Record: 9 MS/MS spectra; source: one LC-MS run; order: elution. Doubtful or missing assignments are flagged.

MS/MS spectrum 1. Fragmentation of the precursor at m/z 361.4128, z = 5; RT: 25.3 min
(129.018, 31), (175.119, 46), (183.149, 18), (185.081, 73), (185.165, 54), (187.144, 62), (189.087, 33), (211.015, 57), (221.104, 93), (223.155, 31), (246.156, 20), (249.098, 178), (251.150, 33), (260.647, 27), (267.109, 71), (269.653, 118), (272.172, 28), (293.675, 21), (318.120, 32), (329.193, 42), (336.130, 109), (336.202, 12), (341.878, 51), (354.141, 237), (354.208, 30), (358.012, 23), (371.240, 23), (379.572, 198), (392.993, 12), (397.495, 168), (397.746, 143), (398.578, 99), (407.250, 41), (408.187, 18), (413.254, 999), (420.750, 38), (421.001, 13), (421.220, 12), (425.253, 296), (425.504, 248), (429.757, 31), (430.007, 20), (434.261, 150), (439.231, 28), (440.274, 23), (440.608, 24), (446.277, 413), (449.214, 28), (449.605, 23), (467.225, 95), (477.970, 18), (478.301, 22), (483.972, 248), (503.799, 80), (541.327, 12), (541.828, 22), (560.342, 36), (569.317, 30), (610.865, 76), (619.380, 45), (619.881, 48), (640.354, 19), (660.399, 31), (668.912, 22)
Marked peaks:
- 175.119: y1 +R
- 272.172: y2 +P
- 293.675: y5^2 +GTR
- 329.193: y6^2 +A
- 434.261: y8^2 +PL
- 341.878: y9^3 +R
- 379.572: y10^3 +I
- 619.380: y11^2 +T
- 413.254: y11^3
- 668.912: y12^2 +V
- 446.277: y12^3
- 483.972: y13^3 +I
- 354.141: b3 +SEH
- 467.225: b4 +I
- 569.317: y5-NH3
- 640.354: y6-NH3
- 425.253: y8-H2O^2
- 503.799: y9-NH3^2
- 560.342: y10-NH3^2
- 610.865: y11-NH3^2
- 660.399: y12-NH3^2
- 336.130: b3-H2O
- 449.214: b4-H2O
- 189.087: a2
- 439.231: a4
- 358.012: p-NH3^5
- 223.155: internal HI-CO
- 249.098: internal EH-H2O
- 251.150: internal HI
- 267.109: internal EH
- 371.240: internal TIR
- 619.881: y11^2 iso1
Proposed peptides: {"SEHIVTIRPLAGTRPR": 0.99}
Intensity explained: 70%
Measured neutral mass: 1802.028 Da

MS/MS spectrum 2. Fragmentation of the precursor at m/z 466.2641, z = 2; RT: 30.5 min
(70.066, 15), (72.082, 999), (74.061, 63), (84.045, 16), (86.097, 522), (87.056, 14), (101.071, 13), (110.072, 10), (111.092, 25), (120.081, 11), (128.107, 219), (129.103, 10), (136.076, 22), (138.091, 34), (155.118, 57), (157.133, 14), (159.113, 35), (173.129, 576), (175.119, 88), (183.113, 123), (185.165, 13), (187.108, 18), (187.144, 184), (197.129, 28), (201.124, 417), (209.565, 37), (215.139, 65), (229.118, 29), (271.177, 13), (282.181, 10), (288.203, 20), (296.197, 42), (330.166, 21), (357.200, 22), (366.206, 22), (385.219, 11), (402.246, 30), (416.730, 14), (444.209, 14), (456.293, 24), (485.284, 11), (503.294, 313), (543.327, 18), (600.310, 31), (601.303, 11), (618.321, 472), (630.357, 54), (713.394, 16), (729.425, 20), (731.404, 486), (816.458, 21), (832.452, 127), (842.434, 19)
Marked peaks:
- 175.119: y1 +R
- 288.203: y2 +L
- 402.246: y3 +N
- 503.294: y4 +T
- 618.321: y5 +D
- 731.404: y6 +L
- 366.206: y6^2
- 832.452: y7 +T
- 416.730: y7^2
- 201.124: b2 +VT
- 271.177: y2-NH3
- 385.219: y3-NH3
- 485.284: y4-H2O
- 600.310: y5-H2O
- 713.394: y6-H2O
- 357.200: y6-H2O^2
- 183.113: b2-H2O
- 296.197: b3-H2O
- 173.129: a2
- 187.144: internal TL-CO
- 197.129: internal TL-H2O
- 215.139: internal TL
- 229.118: internal LD
- 330.166: internal TLD
- 444.209: internal LDTN
- 72.082: imm V
- 74.061: imm T
- 86.097: imm L/I
- 87.056: imm N
Proposed peptides: {"VTLDTNLR": 0.99}
Intensity explained: 87%
Measured neutral mass: 930.514 Da

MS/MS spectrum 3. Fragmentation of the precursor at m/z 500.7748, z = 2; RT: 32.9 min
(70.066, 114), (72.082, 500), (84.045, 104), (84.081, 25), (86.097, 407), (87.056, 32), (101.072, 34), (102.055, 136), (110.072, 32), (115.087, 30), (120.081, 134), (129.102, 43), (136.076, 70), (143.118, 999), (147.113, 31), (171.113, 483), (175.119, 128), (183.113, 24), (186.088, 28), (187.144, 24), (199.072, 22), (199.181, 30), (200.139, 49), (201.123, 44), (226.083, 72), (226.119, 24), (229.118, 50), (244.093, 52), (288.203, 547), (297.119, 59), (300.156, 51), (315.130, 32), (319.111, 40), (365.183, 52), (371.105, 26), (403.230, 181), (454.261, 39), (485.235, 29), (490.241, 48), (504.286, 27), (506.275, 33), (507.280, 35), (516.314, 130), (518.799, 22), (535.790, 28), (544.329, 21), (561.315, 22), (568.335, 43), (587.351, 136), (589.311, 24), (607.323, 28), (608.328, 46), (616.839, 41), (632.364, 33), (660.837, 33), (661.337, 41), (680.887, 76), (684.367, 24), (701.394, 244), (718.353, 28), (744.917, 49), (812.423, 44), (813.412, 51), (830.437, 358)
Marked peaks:
- 175.119: y1 +R
- 288.203: y2 +I
- 403.230: y3 +D
- 516.314: y4 +L
- 587.351: y5 +A
- 701.394: y6 +N
- 830.437: y7 +E
- 171.113: b2 +AV
- 300.156: b3 +E
- 485.235: b5 +NA
- 684.367: y6-NH3
- 812.423: y7-H2O
- 813.412: y7-NH3
- 143.118: a2
- 186.088: internal NA
- 201.123: internal VE-CO
- 226.083: internal EN-H2O
- 229.118: internal VE
- 244.093: internal EN
- 297.119: internal ENA-H2O
- 315.130: internal ENA
- 72.082: imm V
- 84.045: imm E-H2O
- 86.097: imm L/I
- 87.056: imm N
- 102.055: imm E
Proposed peptides: {"AVENALDIR": 0.99}
Intensity explained: 76%
Measured neutral mass: 999.535 Da

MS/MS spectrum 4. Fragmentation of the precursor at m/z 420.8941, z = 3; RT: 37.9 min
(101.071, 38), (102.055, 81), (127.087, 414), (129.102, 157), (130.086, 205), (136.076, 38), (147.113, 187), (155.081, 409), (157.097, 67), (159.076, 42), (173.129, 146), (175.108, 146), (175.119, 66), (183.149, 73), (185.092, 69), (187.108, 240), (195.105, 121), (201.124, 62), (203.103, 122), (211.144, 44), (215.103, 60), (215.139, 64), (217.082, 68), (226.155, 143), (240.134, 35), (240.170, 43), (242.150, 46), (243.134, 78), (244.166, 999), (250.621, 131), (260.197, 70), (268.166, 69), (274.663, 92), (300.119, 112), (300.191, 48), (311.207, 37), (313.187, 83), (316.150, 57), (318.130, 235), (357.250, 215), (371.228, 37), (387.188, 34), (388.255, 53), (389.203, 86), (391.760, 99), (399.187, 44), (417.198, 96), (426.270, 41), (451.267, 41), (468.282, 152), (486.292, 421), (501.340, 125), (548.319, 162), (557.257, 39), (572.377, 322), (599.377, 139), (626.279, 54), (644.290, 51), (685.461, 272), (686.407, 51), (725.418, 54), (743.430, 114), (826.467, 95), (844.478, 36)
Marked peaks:
- 147.113: y1 +K
- 244.166: y2 +P
- 357.250: y3 +L
- 486.292: y4 +E
- 599.377: y5 +I
- 300.191: y5^2
- 686.407: y6 +S
- 743.430: y7 +G
- 844.478: y8 +T
- 203.103: b2 +TT
- 318.130: b3 +D
- 417.198: b4 +V
- 129.102: y1-H2O
- 130.086: y1-NH3
- 226.155: y2-H2O
- 468.282: y4-H2O
- 725.418: y7-H2O
- 826.467: y8-H2O
- 185.092: b2-H2O
- 300.119: b3-H2O
- 399.187: b4-H2O
- 557.257: b6-H2O
- 644.290: b7-H2O
- 175.108: a2
- 389.203: a4
- 159.076: internal TG
- 173.129: internal VT-CO
- 183.149: internal LP-CO
- 187.108: internal DV-CO
- 201.124: internal VT
- 211.144: internal LP
- 215.103: internal DV
- 215.139: internal IE-CO
- 217.082: internal TD
- 243.134: internal IE
- 316.150: internal TDV
- 387.188: internal GSIE
- 102.055: imm E
Proposed peptides: {"TTDVTGSIELPK": 0.99}
Intensity explained: 63%
Measured neutral mass: 1259.660 Da

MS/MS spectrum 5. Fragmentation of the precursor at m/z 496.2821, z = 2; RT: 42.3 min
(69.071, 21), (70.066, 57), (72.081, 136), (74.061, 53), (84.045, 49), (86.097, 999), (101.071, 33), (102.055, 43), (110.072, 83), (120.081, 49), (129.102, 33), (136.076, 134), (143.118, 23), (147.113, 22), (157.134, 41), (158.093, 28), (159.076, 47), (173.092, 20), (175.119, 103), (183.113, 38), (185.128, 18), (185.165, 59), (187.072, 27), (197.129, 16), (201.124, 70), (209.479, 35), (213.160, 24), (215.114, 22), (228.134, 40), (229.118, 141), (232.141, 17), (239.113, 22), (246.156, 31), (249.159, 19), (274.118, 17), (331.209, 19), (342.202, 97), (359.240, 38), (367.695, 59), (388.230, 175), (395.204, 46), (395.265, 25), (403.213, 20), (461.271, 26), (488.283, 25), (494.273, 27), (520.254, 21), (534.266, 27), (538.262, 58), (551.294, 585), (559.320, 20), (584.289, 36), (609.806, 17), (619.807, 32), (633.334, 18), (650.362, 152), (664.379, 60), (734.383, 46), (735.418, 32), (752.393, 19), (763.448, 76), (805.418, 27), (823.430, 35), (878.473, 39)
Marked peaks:
- 175.119: y1 +R
- 246.156: y2 +A
- 359.240: y3 +I
- 633.334: b6
- 158.093: y1-NH3
- 197.129: b2-H2O
- 74.061: a1
- 84.045: imm E-H2O
- 86.097: imm L/I
- 102.055: imm E
- 120.081: imm F
Proposed peptides: {"TIFEAAIAR": 0.50}
Measured neutral mass: 990.550 Da
Further peaks fit a co-eluting peptide: HTEIGLTAIYGVGR, 3+, precursor 496.27. Ions: y2 232.141, b2 239.113, y3 331.209, y4 388.230, b5 538.262, y5 551.294, y6 664.379, y7 735.418, b7 752.393, b8 823.430

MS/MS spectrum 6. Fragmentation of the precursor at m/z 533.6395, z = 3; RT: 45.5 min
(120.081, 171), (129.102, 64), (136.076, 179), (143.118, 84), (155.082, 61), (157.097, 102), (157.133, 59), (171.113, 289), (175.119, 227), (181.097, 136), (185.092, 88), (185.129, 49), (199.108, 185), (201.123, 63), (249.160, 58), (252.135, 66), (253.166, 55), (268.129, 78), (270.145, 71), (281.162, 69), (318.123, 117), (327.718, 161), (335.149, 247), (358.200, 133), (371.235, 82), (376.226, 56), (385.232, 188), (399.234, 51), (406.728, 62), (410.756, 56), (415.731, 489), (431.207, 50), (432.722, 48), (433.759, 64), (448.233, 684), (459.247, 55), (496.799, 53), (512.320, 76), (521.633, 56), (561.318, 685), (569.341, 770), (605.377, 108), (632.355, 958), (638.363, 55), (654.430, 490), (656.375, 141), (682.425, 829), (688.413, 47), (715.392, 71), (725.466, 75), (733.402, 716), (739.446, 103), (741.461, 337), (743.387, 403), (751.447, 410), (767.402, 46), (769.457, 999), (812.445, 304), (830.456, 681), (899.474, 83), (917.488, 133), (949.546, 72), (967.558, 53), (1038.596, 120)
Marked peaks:
- 175.119: y1 +R
- 335.149: y2 +C(cam)
- 448.233: y3 +L
- 561.318: y4 +L
- 281.162: y4^2
- 632.355: y5 +A
- 733.402: y6 +T
- 830.456: y7 +P
- 415.731: y7^2
- 917.488: y8 +S
- 459.247: y8^2
- 399.234: b3 +LRE
- 512.320: b4 +I
- 569.341: b5 +G
- 682.425: b6 +I
- 769.457: b7 +S
- 385.232: b7^2
- 433.759: b8^2 +P
- 967.558: b9 +T
- 1038.596: b10 +A
- 318.123: y2-NH3
- 431.207: y3-NH3
- 715.392: y6-H2O
- 358.200: y6-H2O^2
- 812.445: y7-H2O
- 406.728: y7-H2O^2
- 899.474: y8-H2O
- 253.166: b2-NH3
- 751.447: b7-H2O
- 376.226: b7-H2O^2
- 949.546: b9-H2O
- 654.430: a6
- 741.461: a7
- 143.118: internal IG-CO
- 157.097: internal SP-CO
- 157.133: internal AL-CO
- 171.113: internal IG
- 181.097: internal PT-H2O
- 185.092: internal SP
- 185.129: internal AL
- 199.108: internal PT
- 201.123: internal IS
- 252.135: internal PTA-H2O
- 270.145: internal PTA
Proposed peptides: {"LREIGISPTALLC(cam)R": 0.99}
Intensity explained: 85%
Measured neutral mass: 1597.897 Da

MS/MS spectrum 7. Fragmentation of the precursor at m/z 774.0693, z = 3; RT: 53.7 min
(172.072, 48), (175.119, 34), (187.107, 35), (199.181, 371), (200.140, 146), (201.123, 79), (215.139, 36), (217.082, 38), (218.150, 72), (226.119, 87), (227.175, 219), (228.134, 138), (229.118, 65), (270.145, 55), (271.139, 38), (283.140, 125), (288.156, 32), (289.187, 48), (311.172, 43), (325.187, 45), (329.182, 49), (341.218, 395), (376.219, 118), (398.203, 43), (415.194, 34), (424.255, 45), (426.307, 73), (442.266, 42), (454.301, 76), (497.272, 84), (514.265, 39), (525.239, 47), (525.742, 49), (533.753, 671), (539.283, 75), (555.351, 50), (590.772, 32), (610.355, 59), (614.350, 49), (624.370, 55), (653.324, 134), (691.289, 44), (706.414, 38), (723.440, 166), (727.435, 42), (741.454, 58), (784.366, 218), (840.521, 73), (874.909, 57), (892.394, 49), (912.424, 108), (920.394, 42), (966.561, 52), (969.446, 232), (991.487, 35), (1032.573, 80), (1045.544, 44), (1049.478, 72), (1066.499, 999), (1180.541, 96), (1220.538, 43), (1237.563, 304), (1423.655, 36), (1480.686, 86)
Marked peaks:
- 218.150: y2 +AK
- 289.187: y3 +A
- 376.219: y4 +S
- 539.283: y5 +Y
- 270.145: y5^2
- 653.324: y6 +N
- 784.366: y7 +M
- 912.424: y8 +Q
- 969.446: y9 +G
- 1066.499: y10 +P
- 533.753: y10^2
- 1180.541: y11 +N
- 590.772: y11^2
- 1237.563: y12 +G
- 1423.655: y14 +SV
- 1480.686: y15 +G
- 227.175: b2 +II
- 341.218: b3 +N
- 454.301: b4 +I
- 555.351: b5 +T
- 741.454: b7 +SV
- 840.521: b8 +V
- 200.140: y2-H2O
- 201.123: y2-NH3
- 1049.478: y10-NH3
- 525.239: y10-NH3^2
- 1220.538: y12-NH3
- 874.909: y18-NH3^2
- 624.370: b6-H2O
- 723.440: b7-H2O
- 966.561: b10-H2O
- 199.181: a2
- 426.307: a4
- 172.072: internal GN
- 187.107: internal SV
- 215.139: internal IT
- 228.134: internal IN
- 271.139: internal VGN
- 283.140: internal PGQ
- 288.156: internal TSV
- 311.172: internal NIT-H2O
- 329.182: internal NIT
- 442.266: internal INIT
- 691.289: internal PGQMNY
- 525.742: y10-NH3^2 iso1
Proposed peptides: {"IINITSVVGSVGNPGQMNYSAAK": 0.99}
Intensity explained: 86%
Measured neutral mass: 2319.186 Da

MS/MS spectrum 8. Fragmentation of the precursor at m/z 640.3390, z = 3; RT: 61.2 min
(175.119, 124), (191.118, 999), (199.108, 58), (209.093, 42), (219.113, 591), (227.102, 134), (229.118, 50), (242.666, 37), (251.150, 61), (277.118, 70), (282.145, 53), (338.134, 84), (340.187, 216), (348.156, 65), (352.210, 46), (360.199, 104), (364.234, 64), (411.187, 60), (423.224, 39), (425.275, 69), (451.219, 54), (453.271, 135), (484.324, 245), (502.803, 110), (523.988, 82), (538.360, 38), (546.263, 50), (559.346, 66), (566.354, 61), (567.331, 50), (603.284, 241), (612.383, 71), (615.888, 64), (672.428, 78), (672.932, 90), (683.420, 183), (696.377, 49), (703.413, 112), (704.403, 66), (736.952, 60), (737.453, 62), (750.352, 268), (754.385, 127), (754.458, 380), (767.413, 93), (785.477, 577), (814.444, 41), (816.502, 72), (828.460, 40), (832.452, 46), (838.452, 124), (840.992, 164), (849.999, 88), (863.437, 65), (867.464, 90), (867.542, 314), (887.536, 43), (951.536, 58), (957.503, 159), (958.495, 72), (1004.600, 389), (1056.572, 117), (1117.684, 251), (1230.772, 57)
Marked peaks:
- 175.119: y1 +R
- 360.199: y3 +GQ
- 546.263: y5 +AD
- 603.284: y6 +G
- 750.352: y7 +F
- 863.437: y8 +I
- 828.460: b8
- 957.503: b9 +E
- 1056.572: b10 +V
Proposed peptides: {"LPGYQLGVEVIFGADGQR": 0.90}
Intensity explained: 14%
Measured neutral mass: 1917.995 Da
Further peaks fit a co-eluting peptide: AFEPELILHLAAQPLVR, 3+, precursor 639.70. Ions: b2 219.113, b3 348.156, y4 484.324, y5 612.383, y6 683.420, y7 754.458, y8 867.542, y9 1004.600, y10 1117.684, y11 1230.772

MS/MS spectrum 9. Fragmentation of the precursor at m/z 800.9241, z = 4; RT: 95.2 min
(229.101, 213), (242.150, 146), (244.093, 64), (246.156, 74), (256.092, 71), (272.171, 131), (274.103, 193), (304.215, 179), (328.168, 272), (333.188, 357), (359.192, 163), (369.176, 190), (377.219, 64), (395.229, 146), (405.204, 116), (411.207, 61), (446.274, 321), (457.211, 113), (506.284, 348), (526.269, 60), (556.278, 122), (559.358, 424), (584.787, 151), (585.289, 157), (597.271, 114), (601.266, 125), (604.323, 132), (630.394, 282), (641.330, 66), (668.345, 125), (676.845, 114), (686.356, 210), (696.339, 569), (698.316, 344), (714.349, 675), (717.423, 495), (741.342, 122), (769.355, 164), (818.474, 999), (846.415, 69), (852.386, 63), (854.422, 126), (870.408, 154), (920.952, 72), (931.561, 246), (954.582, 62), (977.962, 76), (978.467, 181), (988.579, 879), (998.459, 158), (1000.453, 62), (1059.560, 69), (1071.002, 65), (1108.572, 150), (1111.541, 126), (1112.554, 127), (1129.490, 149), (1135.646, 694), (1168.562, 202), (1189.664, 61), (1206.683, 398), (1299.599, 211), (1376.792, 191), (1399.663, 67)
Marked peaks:
- 246.156: y2 +AR
- 333.188: y3 +S
- 446.274: y4 +L
- 559.358: y5 +I
- 630.394: y6 +A
- 717.423: y7 +S
- 818.474: y8 +T
- 931.561: y9 +I
- 988.579: y10 +G
- 1135.646: y11 +F
- 1206.683: y12 +A
- 1376.792: y14 +GL
- 274.103: b3 +EGS
- 714.349: b7
- 1108.572: b11
- 1189.664: y12-NH3
- 256.092: b3-H2O
- 369.176: b4-H2O
- 597.271: b6-H2O
- 696.339: b7-H2O
- 686.356: a7
- 229.101: internal PM
- 242.150: internal GAL
- 244.093: internal GDA
- 328.168: internal PMV
- 359.192: internal GITS
- 395.229: internal VPPT
- 526.269: internal PPTVM
- 601.266: internal PTVMGD
Proposed peptides: {"EGSLPMVPPTVMGDATGALGLAFGITSAILSAR": 0.90}
Intensity explained: 66%
Measured neutral mass: 3199.667 Da

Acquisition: Organism: Cupriavidus necator H16. Sample conditions: strain: H16 (DSM 428); genome: GCA_000009285.2; material: whole cells; setting: chemostat steady state; medium: minimal medium, ammonium limitation (fructose carbon source); dilution rate: 0.20 per hour. The protease here was trypsin. Instrument: Q Exactive HF (fragmentation by HCD).